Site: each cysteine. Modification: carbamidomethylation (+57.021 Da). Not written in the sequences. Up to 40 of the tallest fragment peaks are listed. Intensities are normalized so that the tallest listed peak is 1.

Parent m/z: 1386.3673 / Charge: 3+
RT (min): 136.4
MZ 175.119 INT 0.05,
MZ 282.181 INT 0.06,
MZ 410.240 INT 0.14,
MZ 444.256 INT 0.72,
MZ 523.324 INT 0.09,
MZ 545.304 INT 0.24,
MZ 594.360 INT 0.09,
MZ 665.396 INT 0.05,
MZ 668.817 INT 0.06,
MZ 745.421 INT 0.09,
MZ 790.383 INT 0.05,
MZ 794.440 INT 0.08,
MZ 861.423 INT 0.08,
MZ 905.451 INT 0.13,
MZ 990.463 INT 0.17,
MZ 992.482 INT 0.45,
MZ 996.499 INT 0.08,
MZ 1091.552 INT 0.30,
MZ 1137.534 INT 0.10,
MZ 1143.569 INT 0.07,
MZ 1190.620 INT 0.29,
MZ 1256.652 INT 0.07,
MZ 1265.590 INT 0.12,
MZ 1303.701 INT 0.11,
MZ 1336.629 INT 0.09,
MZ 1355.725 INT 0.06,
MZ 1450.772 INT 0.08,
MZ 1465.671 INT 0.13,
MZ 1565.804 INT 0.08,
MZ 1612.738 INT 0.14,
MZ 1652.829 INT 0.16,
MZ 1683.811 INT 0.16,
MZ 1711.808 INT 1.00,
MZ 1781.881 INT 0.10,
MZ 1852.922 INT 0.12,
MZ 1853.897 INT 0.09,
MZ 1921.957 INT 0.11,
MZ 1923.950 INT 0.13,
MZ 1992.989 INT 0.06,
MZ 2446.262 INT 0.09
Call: (pyro)-QPRPQEAAEFQAEFVPIAQLAAESDFIVVSCSLTPATR
Confidence: 0.99
Mods: cyclisation to pyroglutamate on the N-terminus
Chemical formula: C185H286N48O59S
Precursor mass error: +5.4 ppm
Cleavages seen: 26 of 37
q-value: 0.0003
From protein: Glyoxylate reductase/hydroxypyruvate reductase (Grhpr, A0A8J8XIM5)
Neutral mass: 4156.080 Da
Order taken from the database: Q1-A7, P16-I17, Q19-L20, S32-L33, P35-T37
Peak assignments: y1 175.119 | internal PIA 282.181 | internal PIAQ 410.240 | y4 444.256 | internal PIAQL 523.324 | y5 545.304 | internal PIAQLA 594.360 | b12^2+ 668.817 | y7 745.421 | b7 790.383 | b8 861.423 | y8 905.451 | b9 990.463 | y9 992.482 | y10 1091.552 | b10 1137.534 | y11 1190.620 | b11 1265.590 | y12 1303.701 | b12 1336.629 | y13 1450.772 | b13 1465.671 | y14 1565.804 | b14 1612.738 | y15 1652.829 | a15 1683.811 | b15 1711.808 | y16 1781.881 | y17 1852.922 | b17 1921.957 | y18 1923.950 | b18 1992.989 | y23 2446.262

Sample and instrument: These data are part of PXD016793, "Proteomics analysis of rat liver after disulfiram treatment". Derived from Rattus norvegicus. Conditions of this sample: strain: Sprague-Dawley; material: liver; treatment: none (standard diet alone); dose: 0 mg/kg body weight; medium: standard diet; time: 12 weeks. Protease for the digest: trypsin. Fragmentation by HCD; spectra measured on Q Exactive.